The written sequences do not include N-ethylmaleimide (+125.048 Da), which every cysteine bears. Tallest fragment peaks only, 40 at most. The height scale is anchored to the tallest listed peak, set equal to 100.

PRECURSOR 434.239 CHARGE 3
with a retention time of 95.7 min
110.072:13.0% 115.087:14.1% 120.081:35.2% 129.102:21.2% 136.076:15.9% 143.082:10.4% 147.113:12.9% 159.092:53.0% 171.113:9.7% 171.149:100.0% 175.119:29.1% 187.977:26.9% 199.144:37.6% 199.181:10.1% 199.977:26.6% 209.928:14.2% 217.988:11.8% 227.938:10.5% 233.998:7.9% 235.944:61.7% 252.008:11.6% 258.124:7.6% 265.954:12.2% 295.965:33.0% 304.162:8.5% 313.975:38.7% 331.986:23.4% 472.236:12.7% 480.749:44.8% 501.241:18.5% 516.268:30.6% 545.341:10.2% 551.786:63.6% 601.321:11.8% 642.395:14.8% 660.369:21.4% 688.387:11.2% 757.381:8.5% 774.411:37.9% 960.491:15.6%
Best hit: VVAAWNDLKER
Reliability: 99%
Other contenders: none
Modifications: none; Molecular formula: C58H93N17O17; Calculated monoisotopic mass: 1299.6935 Da; Bonds covered: 9 of 10; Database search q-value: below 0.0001; From protein: Karst, isoform E (kst, A8JNJ6); Position in protein: 2059-2069; Taxon: Drosophila melanogaster; Observed mass: 1299.695 Da; Residues whose order the peaks leave open: L8-K9
Explained peaks:
175.119: y1
304.162: y2
545.341: y4
660.369: y5
774.411: y6
960.491: y7
480.749: y7^2
516.268: y8^2
551.786: y9^2
601.321: y10^2
199.144: b2
757.381: y6-NH3
472.236: y7-NH3^2
171.149: a2
115.087: internal AA-CO
143.082: internal AA
171.113: internal VA
258.124: internal AW
159.092: imm. W

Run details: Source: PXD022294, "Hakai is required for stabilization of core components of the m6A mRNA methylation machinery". The biological source of the sample is Drosophila melanogaster. Experimental condition: strain: S2R+; material: cells; genotype: control knockdown (lacZ dsRNA). Protease: trypsin. Instrument = Q Exactive Plus; fragmentation = HCD.